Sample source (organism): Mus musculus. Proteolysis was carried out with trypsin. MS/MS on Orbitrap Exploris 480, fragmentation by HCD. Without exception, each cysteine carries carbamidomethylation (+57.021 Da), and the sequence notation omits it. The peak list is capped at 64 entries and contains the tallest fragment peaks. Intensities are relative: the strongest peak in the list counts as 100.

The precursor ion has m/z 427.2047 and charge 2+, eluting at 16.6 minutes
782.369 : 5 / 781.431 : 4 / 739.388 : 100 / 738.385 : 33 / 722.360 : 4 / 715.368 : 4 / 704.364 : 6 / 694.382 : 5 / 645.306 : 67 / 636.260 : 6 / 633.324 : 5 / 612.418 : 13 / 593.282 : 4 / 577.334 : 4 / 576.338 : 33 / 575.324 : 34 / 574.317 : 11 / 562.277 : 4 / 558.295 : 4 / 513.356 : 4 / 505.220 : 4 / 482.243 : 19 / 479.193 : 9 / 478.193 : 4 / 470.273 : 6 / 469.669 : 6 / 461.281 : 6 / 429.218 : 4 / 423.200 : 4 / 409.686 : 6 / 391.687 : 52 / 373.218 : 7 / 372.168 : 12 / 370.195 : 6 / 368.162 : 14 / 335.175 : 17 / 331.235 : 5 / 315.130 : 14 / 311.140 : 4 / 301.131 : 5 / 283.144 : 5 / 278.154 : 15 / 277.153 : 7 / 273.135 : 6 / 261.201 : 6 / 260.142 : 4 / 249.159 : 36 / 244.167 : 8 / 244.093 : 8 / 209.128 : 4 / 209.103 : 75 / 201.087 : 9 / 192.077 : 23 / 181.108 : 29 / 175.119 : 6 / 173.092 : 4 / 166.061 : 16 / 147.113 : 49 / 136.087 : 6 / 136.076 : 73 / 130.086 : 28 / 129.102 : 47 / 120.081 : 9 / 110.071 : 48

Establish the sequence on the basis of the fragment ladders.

The uncharged mass of the precursor at m/z 427.2047 (2+) is 852.395 Da.

From a start of water plus a proton (19.018), the y ions read from the C-terminal end:
y1 147.113: +128.095 = K
y2 278.154: +131.041 = M
y3 335.175: +57.021 = G
y4 482.243: +147.068 = F
y5 645.306: +163.063 = Y
y6 782.369: +137.063 = H
The gap from the last y ion to the whole peptide (MH+) is 71.03, which corresponds to A

b ladder, read from the N-terminal end, beginning with a proton (1.007):
b2 209.103: +208.096 = maybe A + H; order not shown
b3 372.168: +163.065 = Y

The matching peptide is AHYFGMK; 852.395 Da is its calculated mass.

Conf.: 0.99
Fragment matches:
* 147.113 = y1
* 278.154 = y2
* 335.175 = y3
* 482.243 = y4
* 645.306 = y5
* 782.369 = y6
* 391.687 = y6(2+)
* 209.103 = b2
* 372.168 = b3
* 129.102 = y1-H2O
* 130.086 = y1-NH3
* 260.142 = y2-H2O
* 181.108 = a2
* 273.135 = int. HY-CO
* 283.144 = int. YF-CO
* 301.131 = int. HY
* 311.140 = int. YF
* 368.162 = int. YFG
* 505.220 = int. HYFG
* 110.071 = Imm-H
* 120.081 = Imm-F
* 136.076 = Imm-Y